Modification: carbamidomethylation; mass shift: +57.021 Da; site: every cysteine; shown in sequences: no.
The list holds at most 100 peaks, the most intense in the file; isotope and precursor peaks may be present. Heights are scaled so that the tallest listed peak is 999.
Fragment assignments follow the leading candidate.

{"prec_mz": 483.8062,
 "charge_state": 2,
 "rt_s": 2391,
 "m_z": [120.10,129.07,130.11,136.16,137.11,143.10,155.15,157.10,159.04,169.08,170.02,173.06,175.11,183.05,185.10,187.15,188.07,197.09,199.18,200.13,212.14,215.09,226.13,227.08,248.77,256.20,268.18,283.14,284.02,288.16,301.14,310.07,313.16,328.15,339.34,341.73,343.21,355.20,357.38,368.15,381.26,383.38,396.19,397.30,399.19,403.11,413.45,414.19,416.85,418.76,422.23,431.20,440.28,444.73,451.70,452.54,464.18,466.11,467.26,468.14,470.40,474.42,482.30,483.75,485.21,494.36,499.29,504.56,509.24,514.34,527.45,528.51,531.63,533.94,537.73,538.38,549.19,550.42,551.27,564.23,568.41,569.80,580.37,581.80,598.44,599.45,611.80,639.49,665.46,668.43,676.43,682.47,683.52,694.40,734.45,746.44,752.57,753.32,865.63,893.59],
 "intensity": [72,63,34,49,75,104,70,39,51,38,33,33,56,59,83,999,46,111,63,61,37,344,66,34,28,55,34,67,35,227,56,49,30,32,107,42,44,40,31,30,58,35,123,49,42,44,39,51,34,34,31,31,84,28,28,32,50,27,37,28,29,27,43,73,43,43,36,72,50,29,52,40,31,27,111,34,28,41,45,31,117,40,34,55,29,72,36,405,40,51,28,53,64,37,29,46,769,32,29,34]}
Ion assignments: 155.15 (y1), 226.13 (y2), 339.34 (y3), 440.28 (y4), 568.41 (y5), 639.49 (y6), 752.57 (y7), 865.63 (y8), 215.09 (b2), 527.45 (b5), 550.42 (y5-H2O), 197.09 (b2-H2O), 381.26 (b4-H2O), 187.15 (a2)
Interpretation: TLLAQTLAK[Label:13C(6)15N(2)]
Estimated probability: 99%
Mods: a heavy SILAC label on K9 | Molecular formula: C37[13C]6H79N9[15N]2O13 | Theoretical neutral mass: 965.6001 Da | Intensity explained: 45% | Bonds covered: 8 of 8 | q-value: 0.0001 | Protein match: ATP-dependent clpX-like chaperone, mitochondrial (CLPX, O76031) | Location: 300-308 | Taxon: Homo sapiens | Observed mass: 965.598 Da

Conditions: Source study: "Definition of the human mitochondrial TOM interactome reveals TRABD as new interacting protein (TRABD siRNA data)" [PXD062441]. In terms of species, the sample is from Homo sapiens. Proteolytic enzyme: trypsin. The instrument was Orbitrap Ascend, and the fragmentation method was HCD. Fragment masses are of low resolution, good to about 0.5 m/z.